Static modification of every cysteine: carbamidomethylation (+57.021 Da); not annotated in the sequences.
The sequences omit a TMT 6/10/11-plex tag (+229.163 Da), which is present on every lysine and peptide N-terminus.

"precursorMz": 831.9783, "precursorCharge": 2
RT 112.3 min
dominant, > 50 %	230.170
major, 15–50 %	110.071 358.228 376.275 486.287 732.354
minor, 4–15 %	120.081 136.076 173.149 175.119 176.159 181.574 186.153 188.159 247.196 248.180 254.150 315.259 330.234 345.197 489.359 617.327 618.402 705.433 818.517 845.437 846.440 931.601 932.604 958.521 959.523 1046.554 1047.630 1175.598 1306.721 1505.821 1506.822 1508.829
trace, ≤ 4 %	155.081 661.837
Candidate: QQMDLISELK (99%)
PTMs: only the fixed ones
Formula: C67[13C]8H129N15[15N]2O22S
Precursor error: -0.4 ppm
Explained intensity: 64%
Cleavages seen: 9 of 9
Taxon: Mus musculus
Precursor neutral mass: 1661.942 Da
Residues the ladder does not order: none
Fragment assignments:
cleaved tag: 230.170
b4: 732.354
y1: 376.275
b1: 358.228
b2: 486.287
b5 13C: 846.440
a1: 330.234
b5: 845.437
y4: 705.433
y2: 489.359
b6: 958.521
b3: 617.327
y3: 618.402
y5: 818.517
y6: 931.601

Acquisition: The sample was taken from Mus musculus. Sample details: strain: C57BL/6J background; material: hippocampus; time: postnatal day 20; extract: total proteome (phospho-enrichment flow-through), high-pH reversed-phase fraction; tmt mix: 5 control and 5 Ndr1/2 double knockout hippocampi; fraction: high-pH fraction 4. The sample was digested using trypsin. The mass spectrometer used was Orbitrap Eclipse, with HCD as the fragmentation method.